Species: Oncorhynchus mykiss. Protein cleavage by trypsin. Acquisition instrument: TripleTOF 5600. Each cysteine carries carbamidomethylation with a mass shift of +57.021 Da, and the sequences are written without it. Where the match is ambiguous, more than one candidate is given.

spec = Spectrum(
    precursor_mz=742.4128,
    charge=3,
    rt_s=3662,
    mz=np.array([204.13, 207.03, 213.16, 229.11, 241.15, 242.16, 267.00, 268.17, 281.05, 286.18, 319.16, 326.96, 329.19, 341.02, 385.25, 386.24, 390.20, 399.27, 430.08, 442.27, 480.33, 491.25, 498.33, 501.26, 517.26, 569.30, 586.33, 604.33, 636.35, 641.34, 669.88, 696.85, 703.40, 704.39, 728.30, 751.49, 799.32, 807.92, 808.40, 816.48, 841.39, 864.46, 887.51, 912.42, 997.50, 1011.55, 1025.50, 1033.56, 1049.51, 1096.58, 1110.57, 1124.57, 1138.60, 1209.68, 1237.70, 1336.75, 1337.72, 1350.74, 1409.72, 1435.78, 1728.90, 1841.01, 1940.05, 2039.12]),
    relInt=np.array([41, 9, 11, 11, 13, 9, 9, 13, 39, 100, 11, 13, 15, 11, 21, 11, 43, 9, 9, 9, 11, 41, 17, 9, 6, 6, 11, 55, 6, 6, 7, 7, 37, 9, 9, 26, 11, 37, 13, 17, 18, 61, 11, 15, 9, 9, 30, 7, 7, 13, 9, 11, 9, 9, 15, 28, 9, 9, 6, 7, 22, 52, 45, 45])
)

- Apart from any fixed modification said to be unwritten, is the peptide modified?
  No, none to report.

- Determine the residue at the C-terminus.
  Residue: lysine (K).

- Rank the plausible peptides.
  SVVVLLNNDRNNALVITADGK [high, 99%]

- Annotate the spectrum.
  286.18 b3 | 864.46 y16^2 | 604.33 y6 | 1841.01 y17 | 1940.05 y18 | 2039.12 y19 | 390.20 y4 | 204.13 y2 | 491.25 y5 | 703.40 y7 | 807.92 y15^2 | 385.25 b4 | 816.48 y8 | 498.33 b5 | 268.17 b3-H2O | 319.16 y3 | 480.33 b5-H2O | 887.51 y9 | 1011.55 b19^2 | 696.85 b13-NH3^2 | 636.35 y12^2

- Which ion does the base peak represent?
  At m/z 286.18: b3, corresponding to the first 3 residues (SVV), charge 1+.

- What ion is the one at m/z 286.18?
  m/z 286.18 is identified as b3, representing the first 3 residues (SVV), charge 1+.